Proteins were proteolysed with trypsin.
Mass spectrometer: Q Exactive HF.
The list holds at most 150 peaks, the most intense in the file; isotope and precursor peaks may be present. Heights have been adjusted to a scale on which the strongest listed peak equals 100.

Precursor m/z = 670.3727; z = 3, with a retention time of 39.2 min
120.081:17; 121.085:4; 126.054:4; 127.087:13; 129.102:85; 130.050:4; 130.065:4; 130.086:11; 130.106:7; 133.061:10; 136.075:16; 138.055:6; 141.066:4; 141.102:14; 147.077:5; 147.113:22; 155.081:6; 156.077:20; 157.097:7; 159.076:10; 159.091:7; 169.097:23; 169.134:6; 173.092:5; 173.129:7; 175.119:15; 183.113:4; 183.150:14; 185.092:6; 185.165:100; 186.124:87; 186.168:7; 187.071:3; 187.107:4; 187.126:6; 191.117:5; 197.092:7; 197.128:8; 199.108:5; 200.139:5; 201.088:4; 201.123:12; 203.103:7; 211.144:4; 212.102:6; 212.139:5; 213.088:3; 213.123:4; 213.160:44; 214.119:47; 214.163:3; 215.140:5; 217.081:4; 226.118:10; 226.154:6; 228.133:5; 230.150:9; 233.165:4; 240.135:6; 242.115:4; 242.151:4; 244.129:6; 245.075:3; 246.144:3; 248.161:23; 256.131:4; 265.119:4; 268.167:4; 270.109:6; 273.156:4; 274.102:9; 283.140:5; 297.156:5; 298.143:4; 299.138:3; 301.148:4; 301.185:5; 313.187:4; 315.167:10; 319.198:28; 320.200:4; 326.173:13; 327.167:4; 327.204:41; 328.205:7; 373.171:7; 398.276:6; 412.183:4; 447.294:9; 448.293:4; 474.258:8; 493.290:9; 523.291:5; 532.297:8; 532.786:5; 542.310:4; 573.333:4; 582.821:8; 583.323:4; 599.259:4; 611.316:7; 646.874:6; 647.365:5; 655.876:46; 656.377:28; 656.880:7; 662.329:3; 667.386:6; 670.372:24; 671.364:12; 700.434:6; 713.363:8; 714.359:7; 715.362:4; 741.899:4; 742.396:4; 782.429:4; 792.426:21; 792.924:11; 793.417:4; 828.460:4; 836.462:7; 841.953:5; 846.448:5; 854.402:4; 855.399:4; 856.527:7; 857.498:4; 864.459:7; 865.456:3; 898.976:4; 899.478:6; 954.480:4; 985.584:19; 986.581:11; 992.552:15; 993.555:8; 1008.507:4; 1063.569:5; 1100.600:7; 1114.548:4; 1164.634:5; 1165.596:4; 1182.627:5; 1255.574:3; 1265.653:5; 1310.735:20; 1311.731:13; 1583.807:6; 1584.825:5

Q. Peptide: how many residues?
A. 19 amino acid residues.

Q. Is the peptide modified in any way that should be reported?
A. Negative.

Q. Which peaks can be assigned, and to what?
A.
m/z 147.11: y1 +K
m/z 248.16: y2 +T
m/z 319.20: y3 +A
m/z 447.29: y4 +K
m/z 700.43: y7 +GPV
m/z 856.53: y8 +R
m/z 985.58: y9 +E
m/z 493.29: y9++
m/z 1100.60: y10 +D
m/z 1310.74: y12 +PI
m/z 655.88: y12++
m/z 741.90: y14++ +GD
m/z 792.43: y15++ +T
m/z 841.95: y16++ +V
m/z 898.98: y17++ +N
m/z 213.16: b2 +IV
m/z 327.20: b3 +N
m/z 129.10: y1-H2O
m/z 130.09: y1-NH3
m/z 230.15: y2-H2O
m/z 301.19: y3-H2O
m/z 646.87: y12-H2O++
m/z 647.37: y12-NH3++
m/z 185.17: a2
m/z 670.37: prec+++
m/z 270.11: GDP internal
m/z 274.10: TGD internal
m/z 297.16: NVT-H2O internal
m/z 313.19: VNV internal
m/z 315.17: NVT internal
m/z 326.17: DPI internal
m/z 373.17: VTGD internal
m/z 611.32: PIDER internal
m/z 186.17: a2 isotope
m/z 214.16: b2 isotope
m/z 320.20: y3 isotope
m/z 328.21: b3 isotope
m/z 448.29: y4 isotope
m/z 656.38: y12++ isotope
m/z 656.88: y12++ 2nd isotope
m/z 742.40: y14++ isotope
m/z 792.92: y15++ isotope
m/z 899.48: y17++ isotope
m/z 986.58: y9 isotope
m/z 1311.73: y12 isotope

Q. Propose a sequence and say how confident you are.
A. IVNVTGDPIDERGPVKATK - 99%